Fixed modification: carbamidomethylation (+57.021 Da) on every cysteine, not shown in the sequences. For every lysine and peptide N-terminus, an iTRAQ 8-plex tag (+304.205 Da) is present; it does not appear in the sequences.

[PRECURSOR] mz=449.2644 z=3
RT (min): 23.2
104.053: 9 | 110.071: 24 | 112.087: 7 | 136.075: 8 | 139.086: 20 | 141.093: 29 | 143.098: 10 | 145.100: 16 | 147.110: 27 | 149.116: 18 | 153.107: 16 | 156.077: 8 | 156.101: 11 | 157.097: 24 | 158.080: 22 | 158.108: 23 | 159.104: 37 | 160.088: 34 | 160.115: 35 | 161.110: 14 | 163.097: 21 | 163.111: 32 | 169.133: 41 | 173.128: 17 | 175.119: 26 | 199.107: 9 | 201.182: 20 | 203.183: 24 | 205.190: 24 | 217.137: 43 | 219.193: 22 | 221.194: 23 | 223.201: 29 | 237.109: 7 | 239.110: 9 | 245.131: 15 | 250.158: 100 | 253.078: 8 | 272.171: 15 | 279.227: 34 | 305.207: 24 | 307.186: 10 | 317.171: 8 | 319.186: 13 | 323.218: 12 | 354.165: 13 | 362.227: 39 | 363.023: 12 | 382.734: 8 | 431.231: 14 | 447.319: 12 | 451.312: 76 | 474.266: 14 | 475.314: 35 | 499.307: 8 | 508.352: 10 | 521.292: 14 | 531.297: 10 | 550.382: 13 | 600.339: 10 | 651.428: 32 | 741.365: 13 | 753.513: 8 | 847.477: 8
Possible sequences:
* GLIGSDARPR, probability 95%
Bond coverage: 5 of 9; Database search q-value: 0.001; Protein: Uncharacterized protein (C7M84_022236, A0A3R7MJS8); Location: 926-935; Species: Penaeus vannamei; Specificity: one end was not made by the enzyme; Order not fixed by the main ion series: I3-D6, A7-R8
Fragment annotation:
104.053: 9 "?" | 110.071: 24 "?" | 112.087: 7 "immonium R-NH3" | 136.075: 8 "?" | 139.086: 20 "?" | 141.093: 29 "?" | 143.098: 10 "?" | 145.100: 16 "?" | 147.110: 27 "?" | 149.116: 18 "?" | 153.107: 16 "?" | 156.077: 8 "?" | 156.101: 11 "?" | 157.097: 24 "?" | 158.080: 22 "?" | 158.108: 23 "?" | 159.104: 37 "?" | 160.088: 34 "?" | 160.115: 35 "?" | 161.110: 14 "?" | 163.097: 21 "?" | 163.111: 32 "?" | 169.133: 41 "?" | 173.128: 17 "?" | 175.119: 26 "y1" | 199.107: 9 "?" | 201.182: 20 "?" | 203.183: 24 "?" | 205.190: 24 "?" | 217.137: 43 "?" | 219.193: 22 "?" | 221.194: 23 "?" | 223.201: 29 "?" | 237.109: 7 "?" | 239.110: 9 "?" | 245.131: 15 "?" | 250.158: 100 "y4²⁺" | 253.078: 8 "?" | 272.171: 15 "y2" | 279.227: 34 "?" | 305.207: 24 "?" | 307.186: 10 "?" | 317.171: 8 "?" | 319.186: 13 "?" | 323.218: 12 "?" | 354.165: 13 "?" | 362.227: 39 "b1" | 363.023: 12 "?" | 382.734: 8 "?" | 431.231: 14 "?" | 447.319: 12 "a2" | 451.312: 76 "?" | 474.266: 14 "?" | 475.314: 35 "b2" | 499.307: 8 "y4" | 508.352: 10 "?" | 521.292: 14 "?" | 531.297: 10 "?" | 550.382: 13 "?" | 600.339: 10 "?" | 651.428: 32 "?" | 741.365: 13 "y7-NH3" | 753.513: 8 "?" | 847.477: 8 "b6"

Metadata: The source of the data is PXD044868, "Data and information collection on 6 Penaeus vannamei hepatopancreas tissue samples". Source organism: Penaeus vannamei. Sample details: material: hepatopancreas; treatment: white spot syndrome virus infection; time: 12 h post infection. The peptides come from proteins digested with trypsin. Note that the instrument was Q Exactive HF.